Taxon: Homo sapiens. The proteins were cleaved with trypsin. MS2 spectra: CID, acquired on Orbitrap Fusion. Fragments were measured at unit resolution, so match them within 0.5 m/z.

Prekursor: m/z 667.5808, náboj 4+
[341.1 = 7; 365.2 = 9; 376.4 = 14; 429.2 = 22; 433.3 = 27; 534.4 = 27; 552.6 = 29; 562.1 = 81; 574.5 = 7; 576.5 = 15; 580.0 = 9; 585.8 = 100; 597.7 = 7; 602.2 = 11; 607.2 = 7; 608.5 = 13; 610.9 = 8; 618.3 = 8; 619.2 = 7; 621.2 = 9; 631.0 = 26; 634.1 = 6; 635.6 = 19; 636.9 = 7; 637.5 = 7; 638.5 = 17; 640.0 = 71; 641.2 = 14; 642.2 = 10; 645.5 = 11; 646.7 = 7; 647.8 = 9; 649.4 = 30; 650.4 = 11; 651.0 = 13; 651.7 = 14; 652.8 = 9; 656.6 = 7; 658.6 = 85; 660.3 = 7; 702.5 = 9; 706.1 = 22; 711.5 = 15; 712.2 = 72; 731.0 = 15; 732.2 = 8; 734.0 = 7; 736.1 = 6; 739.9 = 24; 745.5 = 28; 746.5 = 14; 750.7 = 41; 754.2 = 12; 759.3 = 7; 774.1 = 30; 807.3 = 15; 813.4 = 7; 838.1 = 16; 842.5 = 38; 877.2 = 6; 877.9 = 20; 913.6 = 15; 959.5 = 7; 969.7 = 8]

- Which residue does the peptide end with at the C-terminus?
  Lysine, i.e. K.

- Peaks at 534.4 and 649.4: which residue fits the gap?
  Delta = 115.0; match: aspartate (D) (residue mass 115.0).

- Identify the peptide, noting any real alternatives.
  TK[+229.1629]SC[+45.9877]SGVEFSTSGHAYTDTGK[+229.1629] (prob. 90%)

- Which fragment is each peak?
  585.8 b15+++, 658.6 y17+++, 562.1 b14+++, 712.2 b18+++, 640.0 b16+++, 842.5 b14++, 649.4 y4+, 774.1 b13++, 745.5 b12++, 433.3 y2+, 534.4 y3+, 877.9 b15++, 913.6 y6+, 376.4 y1+, 650.4 y4+ iso1, 959.5 b16++

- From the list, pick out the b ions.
  b12, b13, b14, b15, b16 and b18.

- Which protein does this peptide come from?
  Non-selective voltage-gated ion channel VDAC3 (VDAC3, Q9Y277), residues 33 to 53.